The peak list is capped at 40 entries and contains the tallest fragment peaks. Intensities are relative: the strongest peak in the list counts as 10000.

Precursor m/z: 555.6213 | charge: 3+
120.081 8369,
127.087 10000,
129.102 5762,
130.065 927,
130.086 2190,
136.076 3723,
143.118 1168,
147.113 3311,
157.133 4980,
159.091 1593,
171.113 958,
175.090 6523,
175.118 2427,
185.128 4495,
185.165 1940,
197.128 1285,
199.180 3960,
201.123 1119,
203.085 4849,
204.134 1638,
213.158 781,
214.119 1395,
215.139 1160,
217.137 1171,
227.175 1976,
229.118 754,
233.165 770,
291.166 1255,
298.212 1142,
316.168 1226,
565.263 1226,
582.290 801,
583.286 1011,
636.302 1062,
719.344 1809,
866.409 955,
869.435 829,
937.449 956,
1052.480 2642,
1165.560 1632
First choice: AMIAIIDAFHQYSGK
Confidence: almost certain, 99%
Modified residues: none; Precursor mass error: +1.7 ppm; Explained intensity: 71%; Precursor neutral mass: 1663.842 Da; Stretches of unproven order: A1-M2, A4-I5, Q11-Y12
Labelled peaks:
120.081 8369 immonium F,
127.087 10000 ?,
129.102 5762 y1-H2O,
130.065 927 ?,
130.086 2190 y1-NH3,
136.076 3723 immonium Y,
143.118 1168 ?,
147.113 3311 y1,
157.133 4980 internal-IA-CO,
159.091 1593 ?,
171.113 958 ?,
175.090 6523 a2,
175.118 2427 ?,
185.128 4495 internal-IA,
185.165 1940 ?,
197.128 1285 ?,
199.180 3960 internal-II-CO,
201.123 1119 internal-ID-CO,
203.085 4849 b2,
204.134 1638 y2,
213.158 781 ?,
214.119 1395 ?,
215.139 1160 ?,
217.137 1171 ?,
227.175 1976 internal-II,
229.118 754 internal-ID,
233.165 770 ?,
291.166 1255 y3,
298.212 1142 internal-IAI,
316.168 1226 b3,
565.263 1226 y5-NH3,
582.290 801 y5,
583.286 1011 y10²⁺,
636.302 1062 ?,
719.344 1809 y6,
866.409 955 y7,
869.435 829 ?,
937.449 956 y8,
1052.480 2642 y9,
1165.560 1632 y10

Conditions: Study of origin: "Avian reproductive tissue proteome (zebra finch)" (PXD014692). Sample organism: Taeniopygia guttata. Sample details: run type: fraction series; extract: RIPA buffer protein extract, SDS-PAGE in-gel tryptic digest. The peptides come from proteins digested with trypsin. Instrument = Q Exactive; fragmentation = HCD.